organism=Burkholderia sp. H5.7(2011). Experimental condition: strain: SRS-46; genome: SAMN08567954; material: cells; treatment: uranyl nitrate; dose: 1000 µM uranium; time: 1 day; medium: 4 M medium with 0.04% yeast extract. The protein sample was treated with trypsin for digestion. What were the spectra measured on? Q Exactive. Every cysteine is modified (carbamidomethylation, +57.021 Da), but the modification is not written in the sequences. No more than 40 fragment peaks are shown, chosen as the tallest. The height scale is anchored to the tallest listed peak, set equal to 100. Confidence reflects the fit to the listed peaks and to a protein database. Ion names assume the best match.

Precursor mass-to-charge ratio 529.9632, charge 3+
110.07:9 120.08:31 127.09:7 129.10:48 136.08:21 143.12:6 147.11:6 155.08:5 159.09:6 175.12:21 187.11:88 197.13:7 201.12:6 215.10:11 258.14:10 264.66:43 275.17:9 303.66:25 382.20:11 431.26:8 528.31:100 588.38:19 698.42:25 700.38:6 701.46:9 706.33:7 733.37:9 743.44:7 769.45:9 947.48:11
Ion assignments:
| m/z | ion |
|---|---|
| 147.11 | y1 +K |
| 275.17 | y2 +Q |
| 431.26 | y4 +GV |
| 528.31 | y5 +P |
| 264.66 | y5^2 |
| 698.42 | y7 +GL |
| 769.45 | y8 +A |
| 215.10 | b2 +DV |
| 706.33 | b6 |
| 947.48 | b9 +LAG |
| 129.10 | y1-H2O |
| 258.14 | y2-NH3 |
| 187.11 | a2 |
| 127.09 | internal-PG-CO |
| 155.08 | internal-PG |
| 201.12 | internal-VT |
| 382.20 | internal-PGVQ |
| 120.08 | imm. F |
Candidate: DVTDKFLAGLPGVQK
Estimated confidence: 0.99
Chemical formula: C72H118N18O22; Theoretical neutral mass: 1586.8668 Da; Precursor neutral mass: 1586.868 Da